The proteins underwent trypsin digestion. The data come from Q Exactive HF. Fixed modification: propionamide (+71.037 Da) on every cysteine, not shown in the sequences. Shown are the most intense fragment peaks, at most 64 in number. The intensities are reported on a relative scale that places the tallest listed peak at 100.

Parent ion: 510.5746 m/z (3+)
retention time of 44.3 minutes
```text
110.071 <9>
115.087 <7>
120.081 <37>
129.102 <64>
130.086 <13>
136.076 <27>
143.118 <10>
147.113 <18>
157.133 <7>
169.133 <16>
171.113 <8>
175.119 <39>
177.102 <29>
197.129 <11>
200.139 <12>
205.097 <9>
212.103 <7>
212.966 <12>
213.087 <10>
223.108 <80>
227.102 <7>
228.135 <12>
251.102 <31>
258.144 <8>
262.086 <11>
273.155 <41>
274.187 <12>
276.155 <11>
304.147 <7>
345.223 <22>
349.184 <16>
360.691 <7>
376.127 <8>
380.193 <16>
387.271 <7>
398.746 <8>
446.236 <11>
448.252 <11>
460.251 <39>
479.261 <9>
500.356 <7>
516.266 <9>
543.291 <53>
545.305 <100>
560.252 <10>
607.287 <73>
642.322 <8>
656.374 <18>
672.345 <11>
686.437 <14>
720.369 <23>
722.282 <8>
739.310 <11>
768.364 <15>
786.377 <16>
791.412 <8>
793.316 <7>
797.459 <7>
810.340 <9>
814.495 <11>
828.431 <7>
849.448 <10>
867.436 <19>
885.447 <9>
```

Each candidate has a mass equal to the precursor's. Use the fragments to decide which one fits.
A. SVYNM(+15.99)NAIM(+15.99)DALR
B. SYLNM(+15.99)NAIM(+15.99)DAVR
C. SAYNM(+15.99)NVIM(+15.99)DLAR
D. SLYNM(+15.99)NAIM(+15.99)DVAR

B = SYLNM(+15.99)NAIM(+15.99)DAVR.

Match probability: 0.99
Assigned peaks: 175.12 (y(1)); 274.19 (y(2)); 345.22 (y(3)); 460.25 (y(4)); 607.29 (y(5)); 304.15 (y(5)(2+)); 720.37 (y(6)); 360.69 (y(6)(2+)); 791.41 (y(7)); 251.10 (b(2)); 739.31 (b(6)); 810.34 (b(7)); 543.29 (y(5)-CH4SO); 656.37 (y(6)-CH4SO); 722.28 (b(6)-NH3); 793.32 (b(7)-NH3); 223.11 (a(2)); 376.13 (int NM(+15.99)N); 136.08 (imm. Y)